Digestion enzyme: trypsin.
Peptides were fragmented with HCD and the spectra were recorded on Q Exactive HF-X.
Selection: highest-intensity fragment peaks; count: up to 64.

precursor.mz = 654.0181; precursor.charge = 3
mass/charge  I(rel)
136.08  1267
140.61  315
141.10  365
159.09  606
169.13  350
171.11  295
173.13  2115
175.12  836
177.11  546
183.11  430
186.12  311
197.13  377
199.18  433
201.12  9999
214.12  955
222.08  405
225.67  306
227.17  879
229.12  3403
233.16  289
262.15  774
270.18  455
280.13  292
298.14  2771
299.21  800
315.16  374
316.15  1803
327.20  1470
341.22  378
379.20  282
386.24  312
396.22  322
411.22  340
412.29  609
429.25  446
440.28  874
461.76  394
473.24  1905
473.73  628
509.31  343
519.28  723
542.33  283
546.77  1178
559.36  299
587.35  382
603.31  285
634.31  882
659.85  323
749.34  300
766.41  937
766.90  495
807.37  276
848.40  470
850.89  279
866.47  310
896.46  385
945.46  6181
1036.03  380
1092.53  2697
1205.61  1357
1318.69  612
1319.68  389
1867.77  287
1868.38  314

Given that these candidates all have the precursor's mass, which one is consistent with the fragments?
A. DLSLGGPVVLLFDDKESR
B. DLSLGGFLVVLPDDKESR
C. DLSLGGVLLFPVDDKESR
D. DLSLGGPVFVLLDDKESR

C, DLSLGGVLLFPVDDKESR. Matches (b and y ions) = 9 for A, 9 for B, 18 for C and 9 for D.

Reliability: 0.99
Ion assignments: y1 175.12 | y2 262.15 | y4 519.28 | y5 634.31 | y6 749.34 | y7 848.40 | y8 945.46 | y8++ 473.24 | y9 1092.53 | y9++ 546.77 | y10 1205.61 | y10++ 603.31 | y11 1318.69 | y11++ 659.85 | y14++ 766.41 | y16++ 866.47 | b2 229.12 | b3 316.15 | b3-H2O 298.14 | b4-H2O 411.22 | a2 201.12 | int PV-CO 169.13 | int LG 171.11 | int PV 197.13 | int LL-CO 199.18 | int GGV 214.12 | int LL 227.17 | int GVL 270.18 | int SLGG 315.16 | int LGGV 327.20